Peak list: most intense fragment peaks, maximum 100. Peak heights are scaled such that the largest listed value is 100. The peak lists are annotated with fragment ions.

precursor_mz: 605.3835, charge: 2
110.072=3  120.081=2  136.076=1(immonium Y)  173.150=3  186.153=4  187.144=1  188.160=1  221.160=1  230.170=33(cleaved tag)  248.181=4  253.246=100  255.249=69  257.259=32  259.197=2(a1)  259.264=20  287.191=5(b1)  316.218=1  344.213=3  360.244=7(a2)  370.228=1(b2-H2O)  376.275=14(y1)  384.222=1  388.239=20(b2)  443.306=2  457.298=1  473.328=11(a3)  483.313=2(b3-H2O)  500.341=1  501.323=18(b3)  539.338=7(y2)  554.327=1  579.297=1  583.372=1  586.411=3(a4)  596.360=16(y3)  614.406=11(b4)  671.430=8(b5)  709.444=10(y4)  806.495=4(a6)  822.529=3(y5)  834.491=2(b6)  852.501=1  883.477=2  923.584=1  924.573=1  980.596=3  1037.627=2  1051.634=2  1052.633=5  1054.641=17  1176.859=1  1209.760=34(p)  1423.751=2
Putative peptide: [TMT6plex]-GTILGYK[TMT6plex] - secure
Modified residues: a TMT 6/10/11-plex tag on the N-terminus and a TMT 6/10/11-plex tag on K7 | Molecular formula: C51[13C]8H98N10[15N]2O14 | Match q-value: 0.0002

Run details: Species sampled: Lathyrus oleraceus subsp. oleraceus. Recorded for this sample: material: seed protein isolate. The digesting enzyme was trypsin. Measured on Q Exactive.